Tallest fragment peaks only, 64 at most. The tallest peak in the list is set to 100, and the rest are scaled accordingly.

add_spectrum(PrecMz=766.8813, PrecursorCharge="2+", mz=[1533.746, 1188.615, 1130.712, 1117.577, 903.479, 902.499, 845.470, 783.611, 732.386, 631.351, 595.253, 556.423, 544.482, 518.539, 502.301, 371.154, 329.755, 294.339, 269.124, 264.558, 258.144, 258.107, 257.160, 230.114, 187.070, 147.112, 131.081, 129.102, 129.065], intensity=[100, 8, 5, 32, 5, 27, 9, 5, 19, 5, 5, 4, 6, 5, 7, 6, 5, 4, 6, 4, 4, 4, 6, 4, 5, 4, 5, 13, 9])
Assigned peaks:
147.112,y1 +K
502.301,y4 +NLQ
732.386,y6 +TE
845.470,y7 +L
902.499,y8 +G
1117.577,y10 +SQ
1188.615,y11 +A
129.065,b2 +AG
258.107,b3 +E
129.102,y1-H2O
257.160,y2-H2O
258.144,y2-NH3
230.114,a3
187.070,int. GE
Proposed peptide: AGESASQGLTENLQK
Confidence in the match: near certain, 99%
Mods: none
Precursor error: +0.2 ppm
Share of listed intensity explained: 47%
Bond coverage: 9 of 14
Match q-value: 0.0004

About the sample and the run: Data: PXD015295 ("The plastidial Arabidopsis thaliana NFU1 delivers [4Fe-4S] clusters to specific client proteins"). Organism: Arabidopsis thaliana. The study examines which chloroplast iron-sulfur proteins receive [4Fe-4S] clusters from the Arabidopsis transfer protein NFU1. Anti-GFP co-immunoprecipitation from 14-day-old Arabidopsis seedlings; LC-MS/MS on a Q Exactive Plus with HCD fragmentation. Conditions of this sample: material: seedlings; time: 14 days; extract: anti-GFP co-immunoprecipitate. Digest: trypsin. Processing: isotope clusters collapsed and converted to charge 1; other peaks left as measured.